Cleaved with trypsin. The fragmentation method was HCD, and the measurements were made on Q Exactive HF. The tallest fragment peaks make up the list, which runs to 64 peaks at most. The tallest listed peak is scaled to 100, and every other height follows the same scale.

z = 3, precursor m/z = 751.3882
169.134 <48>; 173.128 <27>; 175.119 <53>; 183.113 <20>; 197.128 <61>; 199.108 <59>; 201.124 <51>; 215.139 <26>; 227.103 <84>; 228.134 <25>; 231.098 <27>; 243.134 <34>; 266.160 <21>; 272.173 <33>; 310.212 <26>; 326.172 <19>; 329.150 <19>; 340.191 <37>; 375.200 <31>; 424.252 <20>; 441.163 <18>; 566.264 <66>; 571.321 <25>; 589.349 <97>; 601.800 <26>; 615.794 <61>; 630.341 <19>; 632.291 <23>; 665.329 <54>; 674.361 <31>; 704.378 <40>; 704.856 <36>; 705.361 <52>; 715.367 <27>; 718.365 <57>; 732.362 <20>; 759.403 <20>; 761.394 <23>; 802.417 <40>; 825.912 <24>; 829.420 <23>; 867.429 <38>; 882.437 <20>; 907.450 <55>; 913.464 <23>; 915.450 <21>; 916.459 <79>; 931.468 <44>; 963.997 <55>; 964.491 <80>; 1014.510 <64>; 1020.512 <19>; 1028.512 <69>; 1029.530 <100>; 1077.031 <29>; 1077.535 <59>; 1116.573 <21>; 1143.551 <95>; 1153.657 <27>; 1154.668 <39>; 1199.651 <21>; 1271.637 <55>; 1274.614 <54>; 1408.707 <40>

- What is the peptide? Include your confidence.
  VPELYEIHKEFYDGLFPR
Match confidence: 99%

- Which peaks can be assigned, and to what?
  169.13 is a2+, 175.12 is y1+, 197.13 is b2+, 272.17 is y2+, 326.17 is b3+, 589.35 is y5+, 632.29 is int PELYE, 704.38 is y6+, 704.86 is y11++, 705.36 is y11++ iso1, 718.37 is y17+++, 761.39 is y12++, 825.91 is y13++, 867.43 is y7+, 907.45 is y14++, 964.00 is y15++, 964.49 is y15++ iso1, 1014.51 is y8+, 1028.51 is y16++, 1077.03 is y17++, 1077.54 is y17++ iso1, 1143.55 is y9+, 1271.64 is y10+, 1408.71 is y11+